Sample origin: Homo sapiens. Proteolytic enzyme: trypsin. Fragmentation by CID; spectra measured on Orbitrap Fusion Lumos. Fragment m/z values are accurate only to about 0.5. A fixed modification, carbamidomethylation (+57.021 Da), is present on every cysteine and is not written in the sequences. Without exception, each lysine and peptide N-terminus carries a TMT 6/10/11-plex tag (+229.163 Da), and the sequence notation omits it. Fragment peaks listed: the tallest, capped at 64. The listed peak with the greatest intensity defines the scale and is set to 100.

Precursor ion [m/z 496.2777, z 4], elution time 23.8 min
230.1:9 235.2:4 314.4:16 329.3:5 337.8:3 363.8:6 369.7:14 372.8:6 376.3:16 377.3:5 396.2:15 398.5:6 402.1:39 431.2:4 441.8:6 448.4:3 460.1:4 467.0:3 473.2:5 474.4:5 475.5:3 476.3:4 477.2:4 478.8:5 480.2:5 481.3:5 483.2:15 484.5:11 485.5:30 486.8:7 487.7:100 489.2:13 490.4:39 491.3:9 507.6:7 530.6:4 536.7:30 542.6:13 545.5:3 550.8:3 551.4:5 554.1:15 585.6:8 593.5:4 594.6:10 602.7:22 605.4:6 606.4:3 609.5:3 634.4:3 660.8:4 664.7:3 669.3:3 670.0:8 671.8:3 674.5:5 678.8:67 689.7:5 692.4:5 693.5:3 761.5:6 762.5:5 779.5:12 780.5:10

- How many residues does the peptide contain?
  Peptide length = 14 residues.

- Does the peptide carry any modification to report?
  No, there is none to report.

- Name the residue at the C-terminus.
  Lysine, i.e. K.

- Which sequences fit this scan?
  VYISSPHSSPAHNK
Assignment confidence: almost certain, 99%

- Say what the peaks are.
  314.4 → y3++
329.3 → b1+
369.7 → y8+++
376.3 → y1+
377.3 → y1+ 13C
402.1 → y9+++
485.5 → y7++
490.4 → y2+
491.3 → y2+ 13C
536.7 → b13+++
554.1 → y8++
585.6 → b9-H2O++
594.6 → b9++
602.7 → y9++
605.4 → b3+
606.4 → b3+ 13C
678.8 → b11++
692.4 → b4+
779.5 → b5+

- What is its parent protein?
  WD repeat-containing protein 11 (WDR11, Q9BZH6), residues 201 to 214.